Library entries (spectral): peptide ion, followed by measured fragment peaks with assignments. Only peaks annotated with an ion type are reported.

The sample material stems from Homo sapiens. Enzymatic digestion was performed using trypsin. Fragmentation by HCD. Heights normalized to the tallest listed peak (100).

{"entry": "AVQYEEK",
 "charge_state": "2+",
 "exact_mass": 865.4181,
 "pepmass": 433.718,
 "masses": [129.103,130.087,136.077,143.119,147.114,171.114,228.135,258.147,259.094,275.104,276.157,292.131,293.115,299.174,339.660,387.189,403.164,405.199,421.174,550.214,568.265,678.313,679.299,696.324,795.393],
 "heights": [9.6,7.3,3.2,100.0,15.2,29.5,3.3,14.2,3.6,6.4,18.8,3.3,4.5,2.7,15.5,14.8,3.6,8.4,5.7,6.3,37.3,28.3,56.0,48.4,5.1],
 "annotation": ["y1-18","y1-17","immonium Y","a2","y1","b2","int. VQ","y2-18","int. EE","int. YE-18","y2","int. QY","int. YE","b3","y5-18(2+)","y3-18","int. QYE-18","y3","int. QYE","int. QYEE","y4","y5-18","y5-17","y5","y6"]}
Match probability: 99%